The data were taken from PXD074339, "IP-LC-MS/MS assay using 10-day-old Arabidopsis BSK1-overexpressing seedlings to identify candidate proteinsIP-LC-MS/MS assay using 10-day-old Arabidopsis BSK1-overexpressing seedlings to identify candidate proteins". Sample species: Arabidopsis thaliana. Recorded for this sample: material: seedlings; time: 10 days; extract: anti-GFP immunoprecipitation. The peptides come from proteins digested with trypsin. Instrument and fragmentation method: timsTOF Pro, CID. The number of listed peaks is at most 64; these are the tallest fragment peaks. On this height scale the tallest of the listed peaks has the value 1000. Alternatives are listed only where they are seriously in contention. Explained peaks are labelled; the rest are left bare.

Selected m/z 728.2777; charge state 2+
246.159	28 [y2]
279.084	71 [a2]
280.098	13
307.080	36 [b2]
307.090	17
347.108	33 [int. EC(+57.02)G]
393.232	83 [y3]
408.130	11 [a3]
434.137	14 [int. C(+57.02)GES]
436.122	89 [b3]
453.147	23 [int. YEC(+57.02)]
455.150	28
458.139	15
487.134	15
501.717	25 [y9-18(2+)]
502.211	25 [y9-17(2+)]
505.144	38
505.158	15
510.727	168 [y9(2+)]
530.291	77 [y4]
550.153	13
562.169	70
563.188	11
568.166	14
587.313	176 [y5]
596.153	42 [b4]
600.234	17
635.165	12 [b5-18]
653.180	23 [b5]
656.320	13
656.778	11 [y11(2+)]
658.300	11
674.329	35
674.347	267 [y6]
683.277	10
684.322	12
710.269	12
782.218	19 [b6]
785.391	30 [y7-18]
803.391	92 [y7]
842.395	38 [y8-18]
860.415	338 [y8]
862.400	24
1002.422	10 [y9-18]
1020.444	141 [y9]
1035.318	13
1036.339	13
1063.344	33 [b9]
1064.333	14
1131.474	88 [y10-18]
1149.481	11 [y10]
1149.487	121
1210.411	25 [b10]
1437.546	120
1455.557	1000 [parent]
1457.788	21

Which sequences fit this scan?
C(+39.99)YEC(+57.02)GESGHFAR (prob. 90%)

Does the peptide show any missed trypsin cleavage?
It has none.